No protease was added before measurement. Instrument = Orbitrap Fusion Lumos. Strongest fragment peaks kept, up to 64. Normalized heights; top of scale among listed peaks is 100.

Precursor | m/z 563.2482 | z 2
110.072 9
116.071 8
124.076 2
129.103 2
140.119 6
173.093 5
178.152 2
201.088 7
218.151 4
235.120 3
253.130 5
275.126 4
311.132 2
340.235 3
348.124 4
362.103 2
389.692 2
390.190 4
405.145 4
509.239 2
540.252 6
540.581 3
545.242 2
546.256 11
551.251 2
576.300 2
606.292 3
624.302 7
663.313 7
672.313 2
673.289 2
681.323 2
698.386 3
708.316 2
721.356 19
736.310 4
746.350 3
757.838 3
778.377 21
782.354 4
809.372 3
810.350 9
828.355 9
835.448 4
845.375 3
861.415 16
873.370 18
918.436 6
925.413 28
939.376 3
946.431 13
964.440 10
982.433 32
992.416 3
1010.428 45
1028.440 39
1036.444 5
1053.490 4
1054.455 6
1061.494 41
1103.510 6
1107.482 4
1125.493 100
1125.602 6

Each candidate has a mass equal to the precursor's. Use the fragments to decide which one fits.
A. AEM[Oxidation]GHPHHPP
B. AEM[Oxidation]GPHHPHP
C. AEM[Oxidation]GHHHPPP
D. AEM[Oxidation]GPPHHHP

D
Matched b and y ions by option: 10 for A, 13 for B, 10 for C and 15 for D.

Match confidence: secure, 99%
Ions assigned: 116.07 = y1 +P; 253.13 = y2 +H; 390.19 = y3 +H; 624.30 = y5 +PH; 721.36 = y6 +P; 778.38 = y7 +G; 389.69 = y7^2+; 925.41 = y8 +M[Oxidation]; 1054.46 = y9 +E; 201.09 = b2 +AE; 348.12 = b3 +M[Oxidation]; 405.15 = b4 +G; 736.31 = b7 +PPH; 873.37 = b8 +H; 1010.43 = b9 +H; 235.12 = y2-H2O; 509.24 = y4-H2O; 861.42 = y8-CH4SO; 1036.44 = y9-H2O; 672.31 = b7-CH4SO; 809.37 = b8-CH4SO; 946.43 = b9-CH4SO; 992.42 = b9-H2O; 173.09 = a2; 708.32 = a7; 845.38 = a8; 982.43 = a9; 1125.49 = prec; 606.29 = internal PPHHH; 110.07 = immonium H